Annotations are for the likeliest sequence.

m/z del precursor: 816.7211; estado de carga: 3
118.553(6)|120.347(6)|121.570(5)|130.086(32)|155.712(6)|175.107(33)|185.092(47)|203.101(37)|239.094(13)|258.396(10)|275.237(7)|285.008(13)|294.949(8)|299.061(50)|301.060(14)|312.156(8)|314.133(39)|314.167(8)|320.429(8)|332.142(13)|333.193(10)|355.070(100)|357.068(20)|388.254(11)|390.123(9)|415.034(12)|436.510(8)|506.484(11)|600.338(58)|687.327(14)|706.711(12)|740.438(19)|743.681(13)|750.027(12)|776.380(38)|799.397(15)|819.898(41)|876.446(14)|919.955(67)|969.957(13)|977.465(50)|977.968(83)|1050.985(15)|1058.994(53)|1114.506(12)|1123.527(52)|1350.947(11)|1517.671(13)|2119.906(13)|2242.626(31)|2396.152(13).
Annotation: y3 +LQK at 388.254, y5 +PD at 600.338, y13 2+ at 776.380, y14 2+ +S at 819.898, y15 2+ +I at 876.446, y16 2+ +S at 919.955, y17 2+ +D at 977.465, y18 2+ +Y at 1058.994, y19 2+ +E at 1123.527, b2 +TT at 203.101, b3 +E at 332.142, y1-NH3 at 130.086, y19-H2O 2+ at 1114.506, b2-H2O at 185.092, b3-H2O at 314.133, a2 at 175.107, y17 2+ isotope at 977.968
Proposed peptide: TTEYDSISPNRDFQGHPDLQK
Certainty: fairly high, 90%
Calculated mass: 2447.1353 Da
Error: +2.5 ppm
Bonds covered: 9 of 20
Protein match: Serine/threonine-protein kinase PLK4 (PLK4, O00444)
Neutral mass: 2447.141 Da
Residues whose order the peaks leave open: P9-H16, P17-D18, L19-K21

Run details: The sample derives from Homo sapiens. The protein sample was treated with trypsin for digestion. Fragmented by HCD.